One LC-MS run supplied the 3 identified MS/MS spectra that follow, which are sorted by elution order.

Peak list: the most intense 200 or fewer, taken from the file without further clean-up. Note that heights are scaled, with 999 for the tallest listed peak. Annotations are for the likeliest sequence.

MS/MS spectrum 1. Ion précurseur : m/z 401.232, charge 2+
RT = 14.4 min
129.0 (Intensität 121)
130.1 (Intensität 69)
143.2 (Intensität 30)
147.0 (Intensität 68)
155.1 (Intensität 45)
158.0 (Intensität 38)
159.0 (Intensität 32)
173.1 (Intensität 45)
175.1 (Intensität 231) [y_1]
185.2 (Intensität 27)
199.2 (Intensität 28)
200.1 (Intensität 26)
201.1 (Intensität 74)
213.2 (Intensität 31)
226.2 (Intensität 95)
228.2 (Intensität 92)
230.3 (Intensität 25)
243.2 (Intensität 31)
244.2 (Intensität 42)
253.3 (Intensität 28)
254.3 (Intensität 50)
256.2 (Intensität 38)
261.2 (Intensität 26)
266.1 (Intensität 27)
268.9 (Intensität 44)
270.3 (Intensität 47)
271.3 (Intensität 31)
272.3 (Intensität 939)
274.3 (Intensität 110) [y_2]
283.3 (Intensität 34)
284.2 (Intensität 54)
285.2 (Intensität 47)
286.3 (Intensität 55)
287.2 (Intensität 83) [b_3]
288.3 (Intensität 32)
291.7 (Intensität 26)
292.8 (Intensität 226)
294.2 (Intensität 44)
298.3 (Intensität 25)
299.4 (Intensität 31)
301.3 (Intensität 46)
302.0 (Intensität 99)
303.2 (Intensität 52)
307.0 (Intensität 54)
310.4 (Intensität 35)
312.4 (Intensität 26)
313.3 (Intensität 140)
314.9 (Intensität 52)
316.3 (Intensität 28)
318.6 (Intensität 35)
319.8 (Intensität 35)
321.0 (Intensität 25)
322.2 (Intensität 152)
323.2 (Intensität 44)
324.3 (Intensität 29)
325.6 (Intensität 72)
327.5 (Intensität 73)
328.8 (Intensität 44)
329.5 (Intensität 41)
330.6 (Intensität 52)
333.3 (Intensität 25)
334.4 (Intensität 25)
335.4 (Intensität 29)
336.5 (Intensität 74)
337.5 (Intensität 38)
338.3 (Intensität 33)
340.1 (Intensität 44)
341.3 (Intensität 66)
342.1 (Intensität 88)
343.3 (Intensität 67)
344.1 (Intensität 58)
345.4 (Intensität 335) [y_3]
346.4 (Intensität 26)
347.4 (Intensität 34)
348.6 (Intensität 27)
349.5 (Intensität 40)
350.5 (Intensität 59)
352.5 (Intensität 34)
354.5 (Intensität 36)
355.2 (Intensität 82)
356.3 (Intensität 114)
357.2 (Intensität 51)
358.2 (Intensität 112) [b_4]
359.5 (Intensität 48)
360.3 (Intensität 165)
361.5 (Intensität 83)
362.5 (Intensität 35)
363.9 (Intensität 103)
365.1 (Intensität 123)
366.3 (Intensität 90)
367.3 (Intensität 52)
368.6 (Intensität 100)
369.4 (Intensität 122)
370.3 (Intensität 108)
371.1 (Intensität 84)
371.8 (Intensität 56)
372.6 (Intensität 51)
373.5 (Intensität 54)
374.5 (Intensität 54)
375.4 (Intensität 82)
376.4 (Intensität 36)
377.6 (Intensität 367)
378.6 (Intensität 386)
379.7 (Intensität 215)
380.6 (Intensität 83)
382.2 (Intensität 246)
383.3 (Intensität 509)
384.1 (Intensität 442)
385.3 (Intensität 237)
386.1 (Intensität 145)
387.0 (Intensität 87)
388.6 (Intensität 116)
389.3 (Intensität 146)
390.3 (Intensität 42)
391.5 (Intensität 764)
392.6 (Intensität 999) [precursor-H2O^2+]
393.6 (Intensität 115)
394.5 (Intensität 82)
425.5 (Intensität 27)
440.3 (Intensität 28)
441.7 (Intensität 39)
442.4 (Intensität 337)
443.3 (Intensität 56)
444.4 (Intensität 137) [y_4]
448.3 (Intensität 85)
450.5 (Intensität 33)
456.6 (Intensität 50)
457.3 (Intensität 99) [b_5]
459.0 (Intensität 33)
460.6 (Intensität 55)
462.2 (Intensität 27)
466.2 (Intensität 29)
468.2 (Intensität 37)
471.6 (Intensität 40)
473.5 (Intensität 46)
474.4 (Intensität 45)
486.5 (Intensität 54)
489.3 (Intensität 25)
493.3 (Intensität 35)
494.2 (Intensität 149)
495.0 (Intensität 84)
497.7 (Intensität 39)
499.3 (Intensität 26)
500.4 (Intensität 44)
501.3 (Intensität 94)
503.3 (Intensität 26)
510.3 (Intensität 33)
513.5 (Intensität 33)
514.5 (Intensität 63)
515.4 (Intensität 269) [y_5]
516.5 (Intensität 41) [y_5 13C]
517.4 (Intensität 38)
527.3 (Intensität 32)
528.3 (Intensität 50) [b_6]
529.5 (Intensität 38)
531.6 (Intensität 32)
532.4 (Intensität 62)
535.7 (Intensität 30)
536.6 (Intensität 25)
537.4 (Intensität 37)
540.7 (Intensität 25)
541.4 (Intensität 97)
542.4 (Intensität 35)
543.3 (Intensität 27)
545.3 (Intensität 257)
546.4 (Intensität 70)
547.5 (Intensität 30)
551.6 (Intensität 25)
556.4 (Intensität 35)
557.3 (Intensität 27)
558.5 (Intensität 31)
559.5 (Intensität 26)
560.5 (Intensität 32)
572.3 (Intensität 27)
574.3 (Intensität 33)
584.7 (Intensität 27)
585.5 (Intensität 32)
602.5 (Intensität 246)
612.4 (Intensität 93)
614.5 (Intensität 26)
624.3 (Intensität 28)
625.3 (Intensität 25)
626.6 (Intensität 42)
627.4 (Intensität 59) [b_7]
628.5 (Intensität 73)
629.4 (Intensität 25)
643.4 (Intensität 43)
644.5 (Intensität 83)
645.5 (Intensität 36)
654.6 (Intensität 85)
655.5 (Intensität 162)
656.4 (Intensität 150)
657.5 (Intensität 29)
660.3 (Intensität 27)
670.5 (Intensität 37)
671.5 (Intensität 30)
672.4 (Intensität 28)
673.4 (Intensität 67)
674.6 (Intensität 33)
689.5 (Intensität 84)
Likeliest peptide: TGQAVAVR, probability 0.95
Chemical formula: C33H60N12O11

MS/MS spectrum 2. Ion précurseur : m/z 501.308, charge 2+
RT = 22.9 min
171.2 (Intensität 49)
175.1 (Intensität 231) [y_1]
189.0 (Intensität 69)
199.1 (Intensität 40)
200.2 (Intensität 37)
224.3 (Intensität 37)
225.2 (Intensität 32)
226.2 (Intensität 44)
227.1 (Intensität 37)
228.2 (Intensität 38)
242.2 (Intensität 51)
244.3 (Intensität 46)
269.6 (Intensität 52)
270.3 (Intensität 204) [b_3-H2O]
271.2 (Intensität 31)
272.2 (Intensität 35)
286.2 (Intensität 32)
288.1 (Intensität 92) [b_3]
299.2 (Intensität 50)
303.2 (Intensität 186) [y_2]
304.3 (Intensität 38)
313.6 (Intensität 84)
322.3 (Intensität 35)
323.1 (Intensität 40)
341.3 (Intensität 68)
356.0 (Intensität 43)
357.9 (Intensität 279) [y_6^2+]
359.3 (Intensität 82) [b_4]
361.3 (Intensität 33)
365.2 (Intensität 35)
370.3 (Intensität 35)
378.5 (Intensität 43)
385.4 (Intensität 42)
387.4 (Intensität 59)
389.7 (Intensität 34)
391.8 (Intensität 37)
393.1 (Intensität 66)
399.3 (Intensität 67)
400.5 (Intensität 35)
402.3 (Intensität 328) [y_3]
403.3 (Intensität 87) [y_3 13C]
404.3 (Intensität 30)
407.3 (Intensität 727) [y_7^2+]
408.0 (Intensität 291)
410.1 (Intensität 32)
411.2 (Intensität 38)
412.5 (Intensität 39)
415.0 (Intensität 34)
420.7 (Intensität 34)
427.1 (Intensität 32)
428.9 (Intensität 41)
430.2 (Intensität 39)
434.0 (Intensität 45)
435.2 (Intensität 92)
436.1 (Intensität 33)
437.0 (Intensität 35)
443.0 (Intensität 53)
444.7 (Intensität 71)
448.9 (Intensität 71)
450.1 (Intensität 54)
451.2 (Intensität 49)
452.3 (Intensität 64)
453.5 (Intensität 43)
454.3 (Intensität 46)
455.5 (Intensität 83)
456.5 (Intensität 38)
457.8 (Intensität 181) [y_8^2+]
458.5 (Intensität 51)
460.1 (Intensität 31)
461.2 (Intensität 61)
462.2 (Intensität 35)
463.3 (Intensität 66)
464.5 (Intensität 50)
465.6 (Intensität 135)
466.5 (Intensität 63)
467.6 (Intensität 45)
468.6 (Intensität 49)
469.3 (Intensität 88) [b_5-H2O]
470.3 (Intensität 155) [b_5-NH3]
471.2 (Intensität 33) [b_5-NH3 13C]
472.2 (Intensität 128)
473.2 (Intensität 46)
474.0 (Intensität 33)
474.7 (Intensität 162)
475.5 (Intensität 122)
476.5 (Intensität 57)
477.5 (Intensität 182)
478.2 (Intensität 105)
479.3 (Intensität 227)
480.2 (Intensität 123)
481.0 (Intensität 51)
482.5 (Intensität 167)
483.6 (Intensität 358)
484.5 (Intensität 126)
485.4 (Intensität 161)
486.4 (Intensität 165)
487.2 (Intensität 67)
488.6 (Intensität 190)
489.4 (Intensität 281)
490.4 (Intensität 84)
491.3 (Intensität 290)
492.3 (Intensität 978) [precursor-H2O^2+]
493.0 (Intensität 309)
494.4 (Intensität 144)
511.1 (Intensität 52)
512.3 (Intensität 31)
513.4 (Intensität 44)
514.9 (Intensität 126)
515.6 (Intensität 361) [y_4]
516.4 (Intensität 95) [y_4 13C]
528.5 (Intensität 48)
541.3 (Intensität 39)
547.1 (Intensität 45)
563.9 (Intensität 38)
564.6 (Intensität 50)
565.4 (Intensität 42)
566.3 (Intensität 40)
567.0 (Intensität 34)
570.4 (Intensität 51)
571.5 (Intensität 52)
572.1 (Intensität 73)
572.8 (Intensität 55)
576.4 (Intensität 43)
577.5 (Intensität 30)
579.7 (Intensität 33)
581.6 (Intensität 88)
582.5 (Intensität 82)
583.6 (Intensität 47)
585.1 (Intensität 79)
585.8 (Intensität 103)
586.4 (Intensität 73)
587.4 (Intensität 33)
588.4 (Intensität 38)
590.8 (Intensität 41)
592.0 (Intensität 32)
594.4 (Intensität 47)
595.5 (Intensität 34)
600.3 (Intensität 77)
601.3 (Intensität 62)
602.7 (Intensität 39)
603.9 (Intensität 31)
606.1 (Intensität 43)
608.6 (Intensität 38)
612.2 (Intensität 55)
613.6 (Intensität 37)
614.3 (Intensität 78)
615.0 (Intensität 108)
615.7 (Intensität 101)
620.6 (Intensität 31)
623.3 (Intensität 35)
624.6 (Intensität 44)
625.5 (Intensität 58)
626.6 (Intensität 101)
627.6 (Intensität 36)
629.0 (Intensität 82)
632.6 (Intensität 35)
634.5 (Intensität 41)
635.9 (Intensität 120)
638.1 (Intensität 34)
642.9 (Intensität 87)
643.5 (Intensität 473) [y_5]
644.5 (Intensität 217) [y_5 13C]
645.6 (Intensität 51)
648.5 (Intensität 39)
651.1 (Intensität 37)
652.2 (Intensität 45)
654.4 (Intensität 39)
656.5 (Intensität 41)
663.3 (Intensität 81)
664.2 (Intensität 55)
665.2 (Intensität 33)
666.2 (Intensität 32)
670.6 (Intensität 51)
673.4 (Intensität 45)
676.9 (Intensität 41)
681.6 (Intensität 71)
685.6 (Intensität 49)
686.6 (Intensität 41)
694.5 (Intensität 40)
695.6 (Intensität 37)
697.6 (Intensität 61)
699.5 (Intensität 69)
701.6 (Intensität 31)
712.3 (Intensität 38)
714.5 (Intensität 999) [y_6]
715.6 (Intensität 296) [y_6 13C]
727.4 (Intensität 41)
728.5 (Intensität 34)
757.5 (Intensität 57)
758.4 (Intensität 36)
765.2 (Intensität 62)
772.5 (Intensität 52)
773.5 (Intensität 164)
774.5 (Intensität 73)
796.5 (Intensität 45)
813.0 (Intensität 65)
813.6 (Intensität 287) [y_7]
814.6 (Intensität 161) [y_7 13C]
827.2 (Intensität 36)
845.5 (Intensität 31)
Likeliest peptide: STVAQLVKR, probability 0.98
Chemical formula: C43H80N14O13

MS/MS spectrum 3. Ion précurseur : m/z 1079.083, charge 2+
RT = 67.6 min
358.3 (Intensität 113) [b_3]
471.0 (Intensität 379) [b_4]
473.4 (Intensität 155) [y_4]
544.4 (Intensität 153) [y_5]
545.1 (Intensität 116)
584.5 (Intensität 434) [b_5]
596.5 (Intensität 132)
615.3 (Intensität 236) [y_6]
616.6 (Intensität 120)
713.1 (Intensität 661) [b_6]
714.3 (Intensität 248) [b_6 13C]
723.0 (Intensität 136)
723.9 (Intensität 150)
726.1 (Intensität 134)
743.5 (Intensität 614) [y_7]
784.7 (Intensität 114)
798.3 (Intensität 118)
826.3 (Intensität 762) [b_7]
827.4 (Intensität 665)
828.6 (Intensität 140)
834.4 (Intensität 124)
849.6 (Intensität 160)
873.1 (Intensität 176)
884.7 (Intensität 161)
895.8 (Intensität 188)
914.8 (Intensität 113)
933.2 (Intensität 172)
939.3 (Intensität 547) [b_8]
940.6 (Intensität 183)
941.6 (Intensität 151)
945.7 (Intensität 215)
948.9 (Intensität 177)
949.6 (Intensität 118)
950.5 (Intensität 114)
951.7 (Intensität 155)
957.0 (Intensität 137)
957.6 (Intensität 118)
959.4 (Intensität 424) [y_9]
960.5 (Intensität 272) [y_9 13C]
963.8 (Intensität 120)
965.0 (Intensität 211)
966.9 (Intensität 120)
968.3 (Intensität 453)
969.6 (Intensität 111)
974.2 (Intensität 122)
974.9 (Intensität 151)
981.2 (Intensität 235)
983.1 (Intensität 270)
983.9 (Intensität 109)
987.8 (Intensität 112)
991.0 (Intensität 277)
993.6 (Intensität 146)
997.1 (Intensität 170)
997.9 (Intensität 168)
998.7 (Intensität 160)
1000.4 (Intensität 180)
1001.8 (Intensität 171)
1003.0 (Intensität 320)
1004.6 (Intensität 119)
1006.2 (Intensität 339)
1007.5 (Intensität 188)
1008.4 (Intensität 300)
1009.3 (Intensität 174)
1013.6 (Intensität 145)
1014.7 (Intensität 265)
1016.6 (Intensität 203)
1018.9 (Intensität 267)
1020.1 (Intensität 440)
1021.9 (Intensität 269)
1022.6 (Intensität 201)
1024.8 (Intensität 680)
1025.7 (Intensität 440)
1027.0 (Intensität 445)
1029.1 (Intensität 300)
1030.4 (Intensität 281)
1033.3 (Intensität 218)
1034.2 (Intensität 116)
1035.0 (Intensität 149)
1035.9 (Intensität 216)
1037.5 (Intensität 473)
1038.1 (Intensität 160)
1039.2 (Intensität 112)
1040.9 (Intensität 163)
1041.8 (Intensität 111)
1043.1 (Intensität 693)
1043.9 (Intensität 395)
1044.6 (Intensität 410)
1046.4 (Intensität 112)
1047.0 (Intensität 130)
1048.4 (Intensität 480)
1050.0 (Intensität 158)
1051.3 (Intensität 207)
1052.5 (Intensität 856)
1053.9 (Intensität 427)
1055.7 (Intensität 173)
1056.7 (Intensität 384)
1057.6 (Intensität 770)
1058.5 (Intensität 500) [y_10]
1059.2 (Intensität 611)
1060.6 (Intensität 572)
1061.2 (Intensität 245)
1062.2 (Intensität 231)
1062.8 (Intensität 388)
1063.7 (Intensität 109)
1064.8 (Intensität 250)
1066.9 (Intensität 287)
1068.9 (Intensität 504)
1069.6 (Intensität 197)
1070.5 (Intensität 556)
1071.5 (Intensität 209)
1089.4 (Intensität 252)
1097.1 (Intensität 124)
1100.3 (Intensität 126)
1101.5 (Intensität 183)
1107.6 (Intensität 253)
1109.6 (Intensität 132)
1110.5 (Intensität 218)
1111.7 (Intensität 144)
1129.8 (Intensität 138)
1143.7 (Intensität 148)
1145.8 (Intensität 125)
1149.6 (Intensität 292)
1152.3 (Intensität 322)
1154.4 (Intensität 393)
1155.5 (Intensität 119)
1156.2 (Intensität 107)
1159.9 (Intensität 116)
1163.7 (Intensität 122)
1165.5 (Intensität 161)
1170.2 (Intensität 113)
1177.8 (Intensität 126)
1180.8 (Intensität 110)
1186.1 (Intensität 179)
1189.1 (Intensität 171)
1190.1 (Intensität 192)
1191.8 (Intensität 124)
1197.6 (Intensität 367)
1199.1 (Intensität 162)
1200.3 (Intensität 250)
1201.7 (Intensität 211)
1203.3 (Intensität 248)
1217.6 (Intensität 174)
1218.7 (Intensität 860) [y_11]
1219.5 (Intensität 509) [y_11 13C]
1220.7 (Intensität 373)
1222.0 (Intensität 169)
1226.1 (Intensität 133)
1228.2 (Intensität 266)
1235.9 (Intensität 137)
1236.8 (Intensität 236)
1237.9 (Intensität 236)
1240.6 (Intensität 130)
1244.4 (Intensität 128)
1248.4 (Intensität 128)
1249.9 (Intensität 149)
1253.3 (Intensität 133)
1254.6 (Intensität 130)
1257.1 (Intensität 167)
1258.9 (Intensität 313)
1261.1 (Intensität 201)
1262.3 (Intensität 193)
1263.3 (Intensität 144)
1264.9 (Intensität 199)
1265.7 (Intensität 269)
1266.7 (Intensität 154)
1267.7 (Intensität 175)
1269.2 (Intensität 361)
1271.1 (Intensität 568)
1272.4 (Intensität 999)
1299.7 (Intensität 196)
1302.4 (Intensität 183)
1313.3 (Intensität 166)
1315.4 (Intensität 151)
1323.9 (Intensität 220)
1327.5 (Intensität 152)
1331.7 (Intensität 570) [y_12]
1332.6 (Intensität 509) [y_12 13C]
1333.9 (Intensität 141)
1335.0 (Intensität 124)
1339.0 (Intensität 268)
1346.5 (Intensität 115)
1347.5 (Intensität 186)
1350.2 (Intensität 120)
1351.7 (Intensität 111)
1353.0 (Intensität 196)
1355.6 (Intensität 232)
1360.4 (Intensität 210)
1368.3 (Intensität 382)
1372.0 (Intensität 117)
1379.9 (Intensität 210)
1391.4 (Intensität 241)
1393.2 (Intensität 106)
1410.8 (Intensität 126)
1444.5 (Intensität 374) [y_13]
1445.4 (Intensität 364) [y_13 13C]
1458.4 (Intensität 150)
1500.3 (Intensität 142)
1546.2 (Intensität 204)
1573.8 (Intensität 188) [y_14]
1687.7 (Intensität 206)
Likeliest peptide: [+42.0106]-SDILLELLC[+57.0215]VSEKAANIAR, probability 0.99
Chemical formula: C93H161N25O31S

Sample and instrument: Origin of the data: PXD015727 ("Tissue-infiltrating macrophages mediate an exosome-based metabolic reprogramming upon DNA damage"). This one is from Mus musculus. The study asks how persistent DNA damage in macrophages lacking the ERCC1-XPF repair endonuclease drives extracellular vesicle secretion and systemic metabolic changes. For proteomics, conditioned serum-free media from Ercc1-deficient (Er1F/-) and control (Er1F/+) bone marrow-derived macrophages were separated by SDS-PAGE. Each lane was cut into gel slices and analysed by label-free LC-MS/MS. Experimental condition: run type: fraction series; material: bone marrow-derived macrophage conditioned medium; medium: serum-free medium; time: 24 hours culture; extract: SDS-PAGE gel slices, in-gel trypsin digest. The digesting enzyme was trypsin. These spectra were measured on LTQ Orbitrap. Expect fragment mass errors of up to 0.5 m/z.